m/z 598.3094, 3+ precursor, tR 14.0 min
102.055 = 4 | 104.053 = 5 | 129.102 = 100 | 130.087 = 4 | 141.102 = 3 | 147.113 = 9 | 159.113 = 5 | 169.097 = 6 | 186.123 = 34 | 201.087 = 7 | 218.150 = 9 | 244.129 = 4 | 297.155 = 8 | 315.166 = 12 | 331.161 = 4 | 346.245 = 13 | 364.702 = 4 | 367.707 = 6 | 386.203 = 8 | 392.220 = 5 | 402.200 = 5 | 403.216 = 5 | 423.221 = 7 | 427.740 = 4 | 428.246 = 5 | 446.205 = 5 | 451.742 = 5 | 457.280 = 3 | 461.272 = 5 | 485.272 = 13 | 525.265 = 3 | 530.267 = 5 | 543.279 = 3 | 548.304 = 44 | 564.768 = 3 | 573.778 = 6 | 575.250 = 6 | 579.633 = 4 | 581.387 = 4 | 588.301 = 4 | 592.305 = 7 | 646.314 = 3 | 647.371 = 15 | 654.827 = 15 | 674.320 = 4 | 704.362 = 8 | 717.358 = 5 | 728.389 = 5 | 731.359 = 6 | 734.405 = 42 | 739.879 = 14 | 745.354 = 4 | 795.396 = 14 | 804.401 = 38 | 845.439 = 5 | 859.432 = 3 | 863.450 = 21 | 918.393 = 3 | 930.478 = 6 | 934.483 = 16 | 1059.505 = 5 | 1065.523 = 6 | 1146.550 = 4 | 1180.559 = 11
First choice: GKEAVKDMAESVSDKAK - 99%
Elemental formula: C74H129N21O28S | Theoretical neutral mass: 1791.9037 Da | Mass error: +1.5 ppm | Explained intensity: 88% | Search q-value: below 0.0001 | Species: Akkermansia muciniphila | Observed mass: 1791.906 Da
Annotated peaks: [(147.113, "y1+"), (218.150, "y2+"), (346.245, "y3+"), (461.272, "y4+"), (548.304, "y5+"), (647.371, "y6+"), (734.405, "y7+"), (367.707, "y7++"), (863.450, "y8+"), (934.483, "y9+"), (1065.523, "y10+"), (1180.559, "y11+"), (654.827, "y12++"), (704.362, "y13++"), (739.879, "y14++"), (804.401, "y15++"), (186.123, "b2+"), (315.166, "b3+"), (386.203, "b4+"), (485.272, "b5+"), (728.389, "b7+"), (364.702, "b7++"), (859.432, "b8+"), (930.478, "b9+"), (1059.505, "b10+"), (530.267, "b10++"), (1146.550, "b11+"), (573.778, "b11++"), (129.102, "y1-H2O+"), (130.087, "y1-NH3+"), (845.439, "y8-H2O+"), (423.221, "y8-H2O++"), (646.314, "y12-NH3++"), (731.359, "y14-NH3++"), (795.396, "y15-H2O++"), (169.097, "b2-NH3+"), (297.155, "b3-H2O+"), (564.768, "b11-H2O++"), (457.280, "a5+"), (592.305, "precursor-H2O+++"), (201.087, "int. EA"), (244.129, "int. KD"), (331.161, "int. SDK"), (402.200, "int. SDKA"), (446.205, "int. KDMA"), (102.055, "immonium E"), (104.053, "immonium M")]

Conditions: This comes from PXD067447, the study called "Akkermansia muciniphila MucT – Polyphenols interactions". The material is from Akkermansia muciniphila ATCC BAA-835. Sample conditions: strain: MucT (ATCC BAA-835); material: cells; medium: basal medium; treatment: vehicle control; time: 12 h. Protease: trypsin. Fragmentation by HCD; spectra measured on Orbitrap Exploris 480.